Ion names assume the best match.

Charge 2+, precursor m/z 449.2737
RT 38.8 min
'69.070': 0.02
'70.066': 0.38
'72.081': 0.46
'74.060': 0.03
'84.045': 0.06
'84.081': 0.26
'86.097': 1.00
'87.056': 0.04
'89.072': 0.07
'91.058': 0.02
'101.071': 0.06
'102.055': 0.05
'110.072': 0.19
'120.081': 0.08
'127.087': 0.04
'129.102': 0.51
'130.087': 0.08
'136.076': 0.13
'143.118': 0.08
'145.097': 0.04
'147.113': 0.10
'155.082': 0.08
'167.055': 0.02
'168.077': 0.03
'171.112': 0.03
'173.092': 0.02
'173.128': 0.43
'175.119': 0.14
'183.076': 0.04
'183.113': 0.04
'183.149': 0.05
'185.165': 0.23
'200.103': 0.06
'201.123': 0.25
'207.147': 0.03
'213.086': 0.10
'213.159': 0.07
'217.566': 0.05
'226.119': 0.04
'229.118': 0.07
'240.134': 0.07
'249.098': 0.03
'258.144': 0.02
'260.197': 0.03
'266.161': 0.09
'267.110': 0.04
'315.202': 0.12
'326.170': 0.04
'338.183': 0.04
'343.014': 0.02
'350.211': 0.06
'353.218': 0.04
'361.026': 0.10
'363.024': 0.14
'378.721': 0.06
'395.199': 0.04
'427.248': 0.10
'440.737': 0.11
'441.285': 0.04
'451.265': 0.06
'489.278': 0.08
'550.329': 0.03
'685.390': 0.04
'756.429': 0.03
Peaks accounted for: 70.066 [immonium P], 72.081 [immonium V], 84.045 [immonium E-H2O], 84.081 [immonium K-NH3], 86.097 [immonium L/I], 101.071 [immonium Q], 102.055 [immonium E], 129.102 [y1-H2O], 130.087 [y1-NH3], 147.113 [y1], 185.165 [a2], 201.123 [y2-NH3], 213.159 [b2], 315.202 [y3], 685.390 [y6]
Proposed peptides:
#1 VLELQPAK 0.35
Precursor neutral mass: 896.533 Da

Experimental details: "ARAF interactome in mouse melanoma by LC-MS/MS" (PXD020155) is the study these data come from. The sample was taken from Mus musculus. Sample conditions: strain: NRAS-mutated mouse melanoma cells; material: cultured melanoma cells; medium: HAM F-12 with 10% fetal bovine serum; extract: anti-ARAF immunoprecipitation, on-bead tryptic digest. Protease used: trypsin. Mass spectrometer Q Exactive HF-X, fragmentation HCD.